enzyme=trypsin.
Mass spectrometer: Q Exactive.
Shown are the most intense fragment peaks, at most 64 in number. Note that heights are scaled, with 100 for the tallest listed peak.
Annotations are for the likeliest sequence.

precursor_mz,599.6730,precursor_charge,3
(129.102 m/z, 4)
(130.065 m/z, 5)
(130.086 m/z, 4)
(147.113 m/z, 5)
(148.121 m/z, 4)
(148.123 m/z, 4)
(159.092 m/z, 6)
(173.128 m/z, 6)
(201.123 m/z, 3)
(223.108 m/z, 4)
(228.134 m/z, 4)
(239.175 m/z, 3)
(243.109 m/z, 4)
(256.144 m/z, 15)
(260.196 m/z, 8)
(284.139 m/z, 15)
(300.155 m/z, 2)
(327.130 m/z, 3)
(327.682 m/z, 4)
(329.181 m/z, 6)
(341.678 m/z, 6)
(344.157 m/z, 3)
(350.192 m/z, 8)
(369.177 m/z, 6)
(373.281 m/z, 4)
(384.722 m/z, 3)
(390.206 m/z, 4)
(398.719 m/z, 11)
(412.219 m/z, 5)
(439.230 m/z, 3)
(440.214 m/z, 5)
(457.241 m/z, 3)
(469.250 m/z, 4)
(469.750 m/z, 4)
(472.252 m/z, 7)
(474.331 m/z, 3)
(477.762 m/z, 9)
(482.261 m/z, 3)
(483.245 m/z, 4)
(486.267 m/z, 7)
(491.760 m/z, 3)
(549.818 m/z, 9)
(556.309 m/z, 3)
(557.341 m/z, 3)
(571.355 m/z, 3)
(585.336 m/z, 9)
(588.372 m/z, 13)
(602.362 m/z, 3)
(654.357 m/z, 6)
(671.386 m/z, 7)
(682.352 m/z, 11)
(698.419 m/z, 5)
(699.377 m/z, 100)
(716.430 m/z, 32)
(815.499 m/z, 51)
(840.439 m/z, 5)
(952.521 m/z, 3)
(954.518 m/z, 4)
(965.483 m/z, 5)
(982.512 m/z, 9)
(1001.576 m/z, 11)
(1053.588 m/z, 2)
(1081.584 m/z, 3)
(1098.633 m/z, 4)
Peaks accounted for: 129.102 [y1-H2O]; 130.086 [y1-NH3]; 147.113 [y1]; 159.092 [Imm-W]; 173.128 [a2]; 201.123 [b2]; 228.134 [int LN]; 243.109 [int QN]; 256.144 [int PW-CO]; 260.196 [y2]; 284.139 [int PW]; 329.181 [int NTL]; 341.678 [b6-NH3++]; 344.157 [int QNT]; 350.192 [b6++]; 373.281 [y3]; 390.206 [b7-NH3++]; 398.719 [b7++]; 440.214 [int DLNP]; 457.241 [int QNTL]; 472.252 [b4]; 474.331 [y4]; 483.245 [b8-NH3++]; 491.760 [b8++]; 549.818 [y9++]; 557.341 [a5]; 585.336 [b5]; 588.372 [y5]; 671.386 [a6]; 682.352 [b6-NH3]; 698.419 [y6-H2O]; 699.377 [b6]; 716.430 [y6]; 815.499 [y7]; 954.518 [a8]; 965.483 [b8-NH3]; 982.512 [b8]; 1001.576 [y8]; 1053.588 [a9]; 1081.584 [b9]; 1098.633 [y9]
What it could be: {"SLRDLNPWVQNTLLK": "secure"}
Mods: none
Formula: C81H133N23O23
Monoisotopic mass: 1795.9945 Da
Error: +1.5 ppm
Matched intensity: 81%
Bonds covered: 12 of 14
Measured neutral mass: 1795.997 Da